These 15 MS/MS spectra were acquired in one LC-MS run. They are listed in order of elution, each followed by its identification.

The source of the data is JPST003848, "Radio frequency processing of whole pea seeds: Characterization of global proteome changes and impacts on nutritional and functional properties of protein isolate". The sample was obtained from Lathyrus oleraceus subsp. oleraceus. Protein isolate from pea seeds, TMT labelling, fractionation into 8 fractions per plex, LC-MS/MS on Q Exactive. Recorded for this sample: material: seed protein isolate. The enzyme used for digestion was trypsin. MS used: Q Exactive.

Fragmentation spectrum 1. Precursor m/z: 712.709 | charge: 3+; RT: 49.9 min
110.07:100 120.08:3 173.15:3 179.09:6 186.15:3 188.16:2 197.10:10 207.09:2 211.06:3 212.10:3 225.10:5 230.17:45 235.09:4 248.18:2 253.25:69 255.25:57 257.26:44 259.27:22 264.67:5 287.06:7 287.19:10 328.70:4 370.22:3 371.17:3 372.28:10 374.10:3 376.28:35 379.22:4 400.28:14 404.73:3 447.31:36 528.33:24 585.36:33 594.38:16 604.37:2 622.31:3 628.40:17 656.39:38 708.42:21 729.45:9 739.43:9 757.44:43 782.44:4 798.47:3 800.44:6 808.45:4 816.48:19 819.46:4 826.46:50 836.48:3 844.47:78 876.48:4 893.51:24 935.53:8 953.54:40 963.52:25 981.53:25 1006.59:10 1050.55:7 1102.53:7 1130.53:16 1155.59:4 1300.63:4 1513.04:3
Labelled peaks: y1 +K[+229.1629] = 376.28; y2 +A = 447.31; y3 +F = 594.38; y4 +N = 708.42; y5 +Q = 836.48; y6 +G = 893.51; y7 +L = 1006.59; y8 +C[+45.9877] = 1155.59; b1 +[+229.1629]-G = 287.19; b2 +I = 400.28; b3 +Q = 528.33; b4 +G = 585.36; b5 +A = 656.39; b6 +T = 757.44; b7 +S = 844.47; b8 +H = 981.53; b9 +C[+45.9877] = 1130.53; b10(2+) +L = 622.31; b11 +G = 1300.63; y5-NH3 = 819.46; y6-NH3 = 876.48; b6-H2O = 739.43; b7-H2O = 826.46; b8-H2O = 963.52; a2 = 372.28; a5 = 628.40; a6 = 729.45; a7 = 816.48; a8 = 953.54; a9 = 1102.53; internal-SH-CO = 197.10; internal-SH-H2O = 207.09; internal-SH = 225.10; internal-HC[+45.9877] = 287.06; internal-SHC[+45.9877] = 374.10; immonium H = 110.07; immonium F = 120.08; intact tag = 230.17
Rank 1: [+229.1629]-GIQGATSHC[+45.9877]LGQNFAK[+229.1629]
Conf.: 90%

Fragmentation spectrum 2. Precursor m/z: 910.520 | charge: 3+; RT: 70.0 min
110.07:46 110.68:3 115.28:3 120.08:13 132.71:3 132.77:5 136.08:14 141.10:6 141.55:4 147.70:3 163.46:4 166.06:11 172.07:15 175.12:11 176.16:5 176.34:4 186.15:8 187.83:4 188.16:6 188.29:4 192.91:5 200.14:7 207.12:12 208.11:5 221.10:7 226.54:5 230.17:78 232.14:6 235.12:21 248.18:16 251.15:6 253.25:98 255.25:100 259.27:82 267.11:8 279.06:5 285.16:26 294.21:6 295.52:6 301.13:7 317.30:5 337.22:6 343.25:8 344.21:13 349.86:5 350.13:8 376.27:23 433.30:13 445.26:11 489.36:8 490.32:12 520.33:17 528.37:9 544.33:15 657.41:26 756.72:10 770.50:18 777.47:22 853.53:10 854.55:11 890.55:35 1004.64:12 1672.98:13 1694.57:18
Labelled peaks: y1 +K[TMT6plex] = 376.27; y2 +G = 433.30; y3 +S = 520.33; y6 +SGL = 777.47; y7 +L = 890.55; b1 +[TMT6plex]-N = 344.21; b2 +T = 445.26; b3 +V = 544.33; b4 +I = 657.41; b5 +I = 770.50; b6-CH4SO = 853.53; internal-NLG = 285.16; immonium H = 110.07; intact tag = 230.17
Rank 1: [TMT6plex]-NTVIIM[Oxidation]TSNLGAEHLLSGLSGK[TMT6plex]
Conf.: 90%

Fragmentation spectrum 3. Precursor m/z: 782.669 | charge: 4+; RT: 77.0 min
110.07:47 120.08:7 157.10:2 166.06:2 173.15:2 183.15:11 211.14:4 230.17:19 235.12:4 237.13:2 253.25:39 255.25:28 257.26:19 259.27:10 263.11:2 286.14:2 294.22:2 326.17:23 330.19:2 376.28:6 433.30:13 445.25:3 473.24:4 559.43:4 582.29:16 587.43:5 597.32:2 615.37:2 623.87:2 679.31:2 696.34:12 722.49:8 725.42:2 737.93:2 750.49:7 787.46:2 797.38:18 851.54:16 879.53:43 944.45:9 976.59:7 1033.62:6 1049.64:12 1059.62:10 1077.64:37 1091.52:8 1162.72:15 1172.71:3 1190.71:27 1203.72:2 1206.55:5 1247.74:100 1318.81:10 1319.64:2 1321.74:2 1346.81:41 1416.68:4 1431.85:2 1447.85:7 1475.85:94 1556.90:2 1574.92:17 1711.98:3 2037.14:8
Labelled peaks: y1 +K[+229.1629] = 376.28; y2 +G = 433.30; y3 +C[+45.9877] = 582.29; y4 +N = 696.34; y5 +T = 797.38; y6 +F = 944.45; y7 +F = 1091.52; y8 +D = 1206.55; y9 +L = 1319.64; y10 +P = 1416.68; b1 +[+229.1629]-K[+229.1629] = 587.43; b1(2+) = 294.22; b2 +Y = 750.49; b3 +E = 879.53; b4 +P = 976.59; b5 +T = 1077.64; b6 +I = 1190.71; b7 +G = 1247.74; b8 +V = 1346.81; b9 +E = 1475.85; b10 +V = 1574.92; b11 +H = 1711.98; b14 +PLD = 2037.14; y4-NH3 = 679.31; b5-H2O = 1059.62; b6-H2O = 1172.71; b7-H2O(2+) = 615.37; b10-H2O = 1556.90; a1 = 559.43; a2 = 722.49; a3 = 851.54; a5 = 1049.64; a6 = 1162.72; a8 = 1318.81; a9 = 1447.85; internal-GV = 157.10; internal-PL-CO = 183.15; internal-PL = 211.14; internal-HP = 235.12; internal-VH = 237.13; internal-GVE = 286.14; internal-PLD = 326.17; internal-PLDF = 473.24; internal-PTIGVE = 597.32; immonium H = 110.07; immonium F = 120.08; intact tag = 230.17
Rank 1: [+229.1629]-K[+229.1629]YEPTIGVEVHPLDFFTNC[+45.9877]GK[+229.1629]
Conf.: 90%

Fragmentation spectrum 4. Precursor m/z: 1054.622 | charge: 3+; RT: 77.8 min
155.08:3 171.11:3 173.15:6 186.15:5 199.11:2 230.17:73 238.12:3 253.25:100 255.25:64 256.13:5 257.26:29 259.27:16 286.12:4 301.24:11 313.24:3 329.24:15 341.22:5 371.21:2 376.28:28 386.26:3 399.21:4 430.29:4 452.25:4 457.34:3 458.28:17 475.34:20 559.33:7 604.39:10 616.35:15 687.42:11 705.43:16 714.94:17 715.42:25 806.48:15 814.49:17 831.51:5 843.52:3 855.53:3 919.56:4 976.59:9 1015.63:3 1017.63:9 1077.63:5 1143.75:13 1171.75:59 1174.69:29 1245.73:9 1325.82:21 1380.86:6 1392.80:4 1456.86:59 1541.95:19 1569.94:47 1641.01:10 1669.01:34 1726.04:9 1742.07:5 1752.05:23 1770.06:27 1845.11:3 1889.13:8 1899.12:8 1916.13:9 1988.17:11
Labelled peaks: y1 +K[TMT6plex] = 376.28; y2 +V = 475.34; y3 +E = 604.39; y4 +T = 705.43; y5 +T = 806.48; y6 +L = 919.56; y7 +G = 976.59; y8 +T = 1077.63; y9 +P = 1174.69; y10 +A = 1245.73; y11 +F = 1392.80; b1 +[TMT6plex]-V = 329.24; b2 +E = 458.28; b3 +T = 559.33; b4 +G = 616.35; b5 +V = 715.42; b6 +V = 814.49; b7 +K[TMT6plex] = 1171.75; b9 +PG = 1325.82; b10 +M = 1456.86; b11 +L = 1569.94; b12 +V = 1669.01; b13 +T = 1770.06; b15 +FA = 1988.17; y2-H2O = 457.34; y4-H2O = 687.42; b13-H2O = 1752.05; b14-H2O = 1899.12; a1 = 301.24; a2 = 430.29; a7 = 1143.75; a11 = 1541.95; a12 = 1641.01; a13 = 1742.07; internal-PG = 155.08; internal-GL = 171.11; internal-PT = 199.11; internal-PTG-H2O = 238.12; internal-PTG = 256.13; internal-PGM = 286.12; internal-PGML = 399.21; intact tag = 230.17
Rank 1: [TMT6plex]-VETGVVK[TMT6plex]PGMLVTFAPTGLTTEVK[TMT6plex]
Conf.: 99%

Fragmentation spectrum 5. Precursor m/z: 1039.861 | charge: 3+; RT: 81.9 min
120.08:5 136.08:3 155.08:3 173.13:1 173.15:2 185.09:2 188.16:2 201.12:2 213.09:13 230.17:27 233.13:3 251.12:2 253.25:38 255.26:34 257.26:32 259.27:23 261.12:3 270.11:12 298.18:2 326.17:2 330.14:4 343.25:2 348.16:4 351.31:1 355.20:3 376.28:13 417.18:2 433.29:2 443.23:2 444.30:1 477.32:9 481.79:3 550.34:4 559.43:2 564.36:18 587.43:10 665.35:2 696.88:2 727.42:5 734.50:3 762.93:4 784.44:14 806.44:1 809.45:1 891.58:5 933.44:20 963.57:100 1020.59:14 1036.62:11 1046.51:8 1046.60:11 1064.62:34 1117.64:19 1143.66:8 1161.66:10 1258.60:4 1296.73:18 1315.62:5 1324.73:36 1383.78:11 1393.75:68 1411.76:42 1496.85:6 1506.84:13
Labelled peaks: y1 +K[+229.1629] = 376.28; y2 +T = 477.32; y3 +S = 564.36; y4 +Y = 727.42; y5 +G = 784.44; y6 +C[+45.9877] = 933.44; y7 +I = 1046.51; y9 +PD = 1258.60; y10 +G = 1315.62; b1 +[+229.1629]-K[+229.1629] = 587.43; b2 +F = 734.50; b5 +GGD = 963.57; b6 +T = 1064.62; b7 +P = 1161.66; b8 +Y = 1324.73; b9 +S = 1411.76; b10(2+) +I = 762.93; b6-H2O = 1046.60; b7-H2O = 1143.66; b9-H2O = 1393.75; b10-H2O = 1506.84; a1 = 559.43; a6 = 1036.62; a8 = 1296.73; internal-GP = 155.08; internal-SI-CO = 173.13; internal-PD-CO = 185.09; internal-SI = 201.12; internal-PD = 213.09; internal-PY-CO = 233.13; internal-PY = 261.12; internal-GPD = 270.11; internal-PDI = 326.17; internal-PYS-H2O = 330.14; internal-PYS = 348.16; internal-FGPD = 417.18; immonium F = 120.08; immonium Y = 136.08; intact tag = 230.17
Rank 1: [+229.1629]-K[+229.1629]FGGDTPYSIMFGPDIC[+45.9877]GYSTK[+229.1629]
Conf.: 90%

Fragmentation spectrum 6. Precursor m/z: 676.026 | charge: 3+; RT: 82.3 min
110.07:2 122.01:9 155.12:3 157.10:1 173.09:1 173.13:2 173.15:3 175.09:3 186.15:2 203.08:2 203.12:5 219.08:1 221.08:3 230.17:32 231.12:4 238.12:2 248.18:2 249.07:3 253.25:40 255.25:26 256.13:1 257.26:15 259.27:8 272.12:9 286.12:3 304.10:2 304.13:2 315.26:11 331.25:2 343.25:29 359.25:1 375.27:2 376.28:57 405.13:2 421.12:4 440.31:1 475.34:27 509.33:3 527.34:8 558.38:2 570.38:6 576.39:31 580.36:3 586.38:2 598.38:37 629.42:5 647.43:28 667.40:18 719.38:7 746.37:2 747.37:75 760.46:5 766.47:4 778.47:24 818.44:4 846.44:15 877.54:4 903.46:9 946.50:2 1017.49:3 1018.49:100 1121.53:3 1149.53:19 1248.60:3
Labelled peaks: y1 +K[+229.1629] = 376.28; y2 +V = 475.34; y3 +T = 576.39; y4 +A = 647.43; y5 +M = 778.47; y6 +V = 877.54; b1 +[+229.1629]-L = 343.25; b2 +P = 440.31; b3 +S = 527.34; b4 +A = 598.38; b5 +C[+45.9877] = 747.37; b6 +V = 846.44; b7 +G = 903.46; b8 +D = 1018.49; b9 +M = 1149.53; b10 +V = 1248.60; y1-NH3 = 359.25; y3-H2O = 558.38; y4-H2O = 629.42; y5-H2O = 760.46; b3-H2O = 509.33; b4-H2O = 580.36; a1 = 315.26; a4 = 570.38; a5 = 719.38; a6 = 818.44; a9 = 1121.53; internal-VG = 157.10; internal-AT = 173.09; internal-MA-CO = 175.09; internal-MA = 203.08; internal-MV-CO = 203.12; internal-C[+45.9877]V-CO = 221.08; internal-MV = 231.12; internal-PSA-H2O = 238.12; internal-C[+45.9877]V = 249.07; internal-PSA = 256.13; internal-VGD = 272.12; internal-MAT-H2O = 286.12; internal-GDM = 304.10; internal-MAT = 304.13; internal-PSAC[+45.9877] = 405.13; internal-C[+45.9877]VGD = 421.12; intact tag = 230.17
Rank 1: [+229.1629]-LPSAC[+45.9877]VGDMVMATVK[+229.1629]
Conf.: 90%

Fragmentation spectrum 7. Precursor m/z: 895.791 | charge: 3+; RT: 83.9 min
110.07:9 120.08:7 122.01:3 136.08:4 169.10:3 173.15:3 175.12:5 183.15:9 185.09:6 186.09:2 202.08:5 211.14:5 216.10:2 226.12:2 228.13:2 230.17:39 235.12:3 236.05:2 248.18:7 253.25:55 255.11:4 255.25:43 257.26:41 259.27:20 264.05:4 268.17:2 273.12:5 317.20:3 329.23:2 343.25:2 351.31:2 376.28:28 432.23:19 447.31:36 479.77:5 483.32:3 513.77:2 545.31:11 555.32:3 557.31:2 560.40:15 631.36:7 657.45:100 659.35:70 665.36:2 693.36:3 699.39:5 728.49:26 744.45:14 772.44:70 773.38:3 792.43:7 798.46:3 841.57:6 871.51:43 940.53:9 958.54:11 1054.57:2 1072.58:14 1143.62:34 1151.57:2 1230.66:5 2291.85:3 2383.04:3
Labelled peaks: y1 +K[+229.1629] = 376.28; y2 +A = 447.31; y3 +L = 560.40; y4 +P = 657.45; y4(2+) = 329.23; y5 +A = 728.49; y6 +L = 841.57; b1 +[+229.1629]-S = 317.20; b2 +D = 432.23; b3 +L = 545.31; b4 +N = 659.35; b5 +I = 772.44; b6 +V = 871.51; b7 +S = 958.54; b8 +N = 1072.58; b9 +A = 1143.62; b10 +S = 1230.66; b7-H2O = 940.53; b8-H2O = 1054.57; a4 = 631.36; a5 = 744.45; internal-AP = 169.10; internal-PL-CO = 183.15; internal-NA = 186.09; internal-SN = 202.08; internal-PL = 211.14; internal-TN = 216.10; internal-LN = 228.13; internal-NC[+45.9877]-CO = 236.05; internal-SNA-H2O = 255.11; internal-NC[+45.9877] = 264.05; internal-SNA = 273.12; intact tag = 230.17
Rank 1: [+229.1629]-SDLNIVSNASC[+45.9877]TTNC[+45.9877]LAPLAK[+229.1629]
Conf.: 90%

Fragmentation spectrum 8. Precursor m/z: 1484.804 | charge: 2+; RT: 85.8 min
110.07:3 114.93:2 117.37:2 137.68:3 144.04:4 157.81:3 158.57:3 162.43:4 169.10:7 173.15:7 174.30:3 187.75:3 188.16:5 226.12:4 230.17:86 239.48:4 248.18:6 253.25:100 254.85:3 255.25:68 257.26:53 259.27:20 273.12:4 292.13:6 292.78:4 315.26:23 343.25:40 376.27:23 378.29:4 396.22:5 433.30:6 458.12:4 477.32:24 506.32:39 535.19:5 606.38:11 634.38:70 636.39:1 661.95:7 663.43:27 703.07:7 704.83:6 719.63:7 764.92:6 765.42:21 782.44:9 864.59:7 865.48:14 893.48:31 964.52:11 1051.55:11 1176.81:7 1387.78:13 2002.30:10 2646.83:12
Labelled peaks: y1 +K[TMT6plex] = 376.27; y2 +T = 477.32; y4 +SV = 663.43; b1 +[TMT6plex]-L = 343.25; b2 +Y = 506.32; b3 +Q = 634.38; b4 +M = 765.42; b5 +Q = 893.48; b6 +A = 964.52; b7 +S = 1051.55; a1 = 315.26; a3 = 606.38; a5 = 865.48; internal-PAIN = 396.22; intact tag = 230.17
Rank 1: [TMT6plex]-LYQMQASGTLLFPAINVNDSVTK[TMT6plex]
Conf.: 90%

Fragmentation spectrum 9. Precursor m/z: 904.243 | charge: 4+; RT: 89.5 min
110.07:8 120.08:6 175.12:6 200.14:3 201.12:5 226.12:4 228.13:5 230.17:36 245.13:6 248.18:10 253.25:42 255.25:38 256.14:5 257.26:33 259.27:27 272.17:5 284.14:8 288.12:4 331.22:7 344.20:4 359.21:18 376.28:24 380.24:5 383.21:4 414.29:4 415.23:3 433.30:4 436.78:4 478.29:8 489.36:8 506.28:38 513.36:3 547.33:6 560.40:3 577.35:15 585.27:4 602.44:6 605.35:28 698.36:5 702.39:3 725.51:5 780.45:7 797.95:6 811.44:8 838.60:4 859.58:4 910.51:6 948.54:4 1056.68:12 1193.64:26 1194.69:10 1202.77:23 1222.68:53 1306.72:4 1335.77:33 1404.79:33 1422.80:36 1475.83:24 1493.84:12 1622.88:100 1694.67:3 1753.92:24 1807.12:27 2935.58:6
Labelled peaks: y1 +R = 175.12; y5 = 585.27; y6 +L = 698.36; y7 +I = 811.44; y8 +V = 910.51; y10 +PW = 1193.64; y11 +I = 1306.72; b7(2+) = 547.33; b8 +E = 1222.68; b9 +I = 1335.77; b10 +S = 1422.80; b11 +A = 1493.84; b12 +E = 1622.88; b13 +M = 1753.92; y5-H2O(2+) = 284.14; b10-H2O = 1404.79; b11-H2O = 1475.83; a8 = 1194.69; internal-NL-CO = 200.14; internal-IS = 201.12; internal-NL = 228.13; internal-TGE = 288.12; internal-PWV = 383.21; immonium H = 110.07; intact tag = 230.17
Rank 1: [TMT6plex]-K[TMT6plex]GGAYTGEISAEMLVNLDIPWVILGHSER
Conf.: 99%
Looks chimeric with: [TMT6plex]-EFVPFVASVLIK[TMT6plex] (2+), giving y1 = 376.28; y2 = 489.36; b2 = 506.28; y3 = 602.44; b3 = 605.35; y6 = 859.58; b6 = 948.54; y9 = 1202.77

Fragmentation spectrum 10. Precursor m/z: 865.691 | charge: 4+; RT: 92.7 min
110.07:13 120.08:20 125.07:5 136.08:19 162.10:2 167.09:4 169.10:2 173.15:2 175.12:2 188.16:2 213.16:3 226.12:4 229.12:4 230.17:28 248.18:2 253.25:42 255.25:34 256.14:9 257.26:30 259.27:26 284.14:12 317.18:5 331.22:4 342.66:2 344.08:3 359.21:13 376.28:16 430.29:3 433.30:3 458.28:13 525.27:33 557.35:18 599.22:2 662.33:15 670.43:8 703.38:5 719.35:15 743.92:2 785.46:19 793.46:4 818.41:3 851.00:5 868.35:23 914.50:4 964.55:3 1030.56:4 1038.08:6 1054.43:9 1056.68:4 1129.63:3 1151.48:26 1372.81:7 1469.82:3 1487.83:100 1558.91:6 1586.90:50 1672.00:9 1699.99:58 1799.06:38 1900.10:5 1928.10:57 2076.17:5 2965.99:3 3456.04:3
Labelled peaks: y1 +K[+229.1629] = 376.28; y2 +C[+45.9877] = 525.27; y3 +H = 662.33; y4 +G = 719.35; y5 +C[+45.9877] = 868.35; y6 +W = 1054.43; y7 +P = 1151.48; b1 +[+229.1629]-E = 359.21; b2 +V = 458.28; b3 +V = 557.35; b4 +L = 670.43; b5 +D = 785.46; b6 +E = 914.50; b8 +TK[+229.1629] = 1372.81; b9 +D = 1487.83; b10 +V = 1586.90; b11 +L = 1699.99; b12 +V = 1799.06; b13 +E = 1928.10; b13(2+) = 964.55; b14(2+) +F = 1038.08; b9-H2O = 1469.82; a1 = 331.22; a2 = 430.29; a10 = 1558.91; a11 = 1672.00; a13 = 1900.10; internal-AP = 169.10; internal-VL = 213.16; internal-LD = 229.12; internal-PW-CO = 256.14; internal-PW = 284.14; internal-C[+45.9877]GH = 344.08; internal-DETK[+229.1629] = 703.38; immonium H = 110.07; immonium F = 120.08; immonium Y = 136.08; intact tag = 230.17
Rank 1: [+229.1629]-EVVLDETK[+229.1629]DVLVEFYAPWC[+45.9877]GHC[+45.9877]K[+229.1629]
Conf.: 90%

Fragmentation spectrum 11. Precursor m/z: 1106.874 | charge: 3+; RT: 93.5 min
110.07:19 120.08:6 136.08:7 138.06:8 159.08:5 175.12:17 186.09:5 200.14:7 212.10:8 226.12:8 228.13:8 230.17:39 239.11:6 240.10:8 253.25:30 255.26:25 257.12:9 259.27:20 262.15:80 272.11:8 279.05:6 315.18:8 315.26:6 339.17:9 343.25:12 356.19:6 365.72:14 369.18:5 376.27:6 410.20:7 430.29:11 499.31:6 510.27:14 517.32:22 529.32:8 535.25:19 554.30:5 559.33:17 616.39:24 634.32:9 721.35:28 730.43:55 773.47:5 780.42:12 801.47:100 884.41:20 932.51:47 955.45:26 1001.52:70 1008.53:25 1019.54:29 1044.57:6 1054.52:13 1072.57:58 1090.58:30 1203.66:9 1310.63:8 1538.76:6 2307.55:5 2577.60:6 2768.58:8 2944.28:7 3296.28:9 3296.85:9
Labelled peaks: y1 +R = 175.12; y2 +S = 262.15; y5 +GTD = 535.25; y6 +V = 634.32; y7 +S = 721.35; y8 +Y = 884.41; y9 +A = 955.45; y10 +V = 1054.52; y12 +QQ = 1310.63; b1 +[+229.1629]-I = 343.25; b2 +S = 430.29; b3 +S = 517.32; b4 +V = 616.39; b5 +N = 730.43; b6 +A = 801.47; b7 +M = 932.51; b8 +S = 1019.54; b9 +A = 1090.58; b10 +L = 1203.66; b3-H2O = 499.31; b8-H2O = 1001.52; b9-H2O = 1072.57; a1 = 315.26; a6 = 773.47; internal-SA = 159.08; internal-NA = 186.09; internal-NI-CO = 200.14; internal-NI = 228.13; internal-QQ = 257.12; internal-C[+45.9877]E = 279.05; internal-NIQ = 356.19; immonium Y = 136.08; intact tag = 230.17
Rank 1: [+229.1629]-ISSVNAMSALC[+45.9877]EATGANIQQVAYSVGTDSR
Conf.: 90%

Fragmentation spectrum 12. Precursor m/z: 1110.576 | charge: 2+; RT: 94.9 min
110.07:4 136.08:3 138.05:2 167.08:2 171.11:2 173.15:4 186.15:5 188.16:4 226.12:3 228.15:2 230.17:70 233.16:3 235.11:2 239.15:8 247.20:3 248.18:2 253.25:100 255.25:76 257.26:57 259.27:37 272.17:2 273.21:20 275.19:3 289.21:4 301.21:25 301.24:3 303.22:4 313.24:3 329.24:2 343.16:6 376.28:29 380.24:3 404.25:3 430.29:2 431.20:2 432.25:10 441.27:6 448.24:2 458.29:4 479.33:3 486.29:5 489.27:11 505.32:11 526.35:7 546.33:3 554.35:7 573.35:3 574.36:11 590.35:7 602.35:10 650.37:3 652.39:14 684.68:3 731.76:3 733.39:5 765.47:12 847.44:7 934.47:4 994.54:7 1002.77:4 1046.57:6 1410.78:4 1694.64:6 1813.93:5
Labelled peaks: y1 +K[TMT6plex] = 376.28; y2 +E = 505.32; y3 +F = 652.39; y4 +I = 765.47; y6 +ND = 994.54; b1 +[TMT6plex]-A = 301.21; b2 +M[Oxidation] = 448.24; b3-CH4SO = 441.27; b4-CH4SO = 554.35; a1 = 273.21; intact tag = 230.17
Rank 1: [TMT6plex]-AM[Oxidation]GIM[Oxidation]NSFINDIFEK[TMT6plex]
Conf.: 99%

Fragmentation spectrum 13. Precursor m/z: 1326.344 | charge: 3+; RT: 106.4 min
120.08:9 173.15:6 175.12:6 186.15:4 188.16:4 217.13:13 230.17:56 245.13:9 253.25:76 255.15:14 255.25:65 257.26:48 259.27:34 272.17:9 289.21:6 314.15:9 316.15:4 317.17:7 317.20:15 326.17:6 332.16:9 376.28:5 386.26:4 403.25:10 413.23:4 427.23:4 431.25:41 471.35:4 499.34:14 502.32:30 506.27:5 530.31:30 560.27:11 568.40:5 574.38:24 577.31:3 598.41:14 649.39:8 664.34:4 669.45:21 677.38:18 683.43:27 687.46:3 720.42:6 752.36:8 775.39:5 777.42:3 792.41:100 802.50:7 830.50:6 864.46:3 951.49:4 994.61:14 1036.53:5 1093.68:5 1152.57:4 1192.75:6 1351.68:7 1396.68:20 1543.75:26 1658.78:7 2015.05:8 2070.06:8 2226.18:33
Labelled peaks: y1 +R = 175.12; y2 +P = 272.17; y4 +SF = 506.27; y5 +A = 577.31; y6 +S = 664.34; y7 +L = 777.42; y8 +S = 864.46; y9 +S = 951.49; y11 +SN = 1152.57; y13 +PF = 1396.68; y14 +F = 1543.75; y15 +D = 1658.78; y18 +PLK[TMT6plex] = 2226.18; b1 +[TMT6plex]-S = 317.20; b2 +N = 431.25; b3 +V = 530.31; b4 +F = 677.38; b5 +D = 792.41; b7 +PF = 1036.53; b10 +SLD = 1351.68; y2-NH3 = 255.15; y4-NH3(2+) = 245.13; b2-H2O = 413.23; b5-NH3 = 775.39; a1 = 289.21; a2 = 403.25; a3 = 502.32; a4 = 649.39; internal-PFS-H2O = 314.15; internal-SLD = 316.15; internal-DPL = 326.17; internal-PFS = 332.16; internal-LK[TMT6plex] = 471.35; internal-PFSLD = 560.27; internal-PLK[TMT6plex] = 568.40; internal-DPLK[TMT6plex] = 683.43; internal-PLK[TMT6plex]DF = 830.50; immonium F = 120.08; intact tag = 230.17
Rank 1: [TMT6plex]-SNVFDPFSLDVWDPLK[TMT6plex]DFPFSNSSLSASFPR
Conf.: 99%

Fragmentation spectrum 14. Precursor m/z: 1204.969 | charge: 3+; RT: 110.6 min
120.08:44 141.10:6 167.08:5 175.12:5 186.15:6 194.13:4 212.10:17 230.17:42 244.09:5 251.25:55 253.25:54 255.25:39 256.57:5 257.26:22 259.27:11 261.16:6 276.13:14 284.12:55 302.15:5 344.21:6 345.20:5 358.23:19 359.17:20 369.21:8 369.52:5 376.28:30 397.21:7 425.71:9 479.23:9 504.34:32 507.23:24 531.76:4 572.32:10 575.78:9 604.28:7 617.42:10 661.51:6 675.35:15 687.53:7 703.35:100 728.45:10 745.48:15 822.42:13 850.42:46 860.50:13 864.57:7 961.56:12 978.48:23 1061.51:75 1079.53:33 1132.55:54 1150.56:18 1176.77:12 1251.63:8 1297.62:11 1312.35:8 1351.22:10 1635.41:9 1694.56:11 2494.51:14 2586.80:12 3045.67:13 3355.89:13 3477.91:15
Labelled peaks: y1 +K[+229.1629] = 376.28; y2 +Q = 504.34; y3 +L = 617.42; y4 +Q = 745.48; y5 +D = 860.50; y6 +T = 961.56; b1 +[+229.1629]-Q = 358.23; b2 +C[+45.9877] = 507.23; b3 +P = 604.28; b4 +V = 703.35; b5 +F = 850.42; b6 +Q = 978.48; b7 +T = 1079.53; b8 +A = 1150.56; b9 +F = 1297.62; y4-NH3 = 728.45; b7-H2O = 1061.51; b8-H2O = 1132.55; a2 = 479.23; a4 = 675.35; a5 = 822.42; internal-NE = 244.09; internal-FL = 261.16; internal-FQ = 276.13; internal-PAD = 284.12; internal-PADI = 397.21; immonium F = 120.08; intact tag = 230.17
Rank 1: [+229.1629]-QC[+45.9877]PVFQTAFLVGSPADIFVNELTDQLQK[+229.1629]
Conf.: 90%

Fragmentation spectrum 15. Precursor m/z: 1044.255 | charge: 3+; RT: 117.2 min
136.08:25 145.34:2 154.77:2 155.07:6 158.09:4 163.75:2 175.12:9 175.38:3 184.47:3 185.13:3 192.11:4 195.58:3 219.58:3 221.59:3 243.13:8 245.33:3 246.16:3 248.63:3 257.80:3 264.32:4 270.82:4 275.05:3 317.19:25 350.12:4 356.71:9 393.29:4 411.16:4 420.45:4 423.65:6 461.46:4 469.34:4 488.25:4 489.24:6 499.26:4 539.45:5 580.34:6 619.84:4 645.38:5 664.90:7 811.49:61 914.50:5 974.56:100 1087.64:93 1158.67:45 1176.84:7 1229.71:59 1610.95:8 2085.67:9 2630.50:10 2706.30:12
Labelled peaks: y1 +R = 175.12; y2 +A = 246.16; y3 +A = 317.19; y9 = 914.50; b7 = 811.49; b8 +Y = 974.56; b9 +L = 1087.64; b10 +A = 1158.67; b11 +A = 1229.71; y1-NH3 = 158.09; internal-LA = 185.13; internal-LE = 243.13; immonium Y = 136.08
Rank 1: [TMT6plex]-VGTGAPVYLAAVLEYLAAEVLELAGNAAR
Conf.: 90%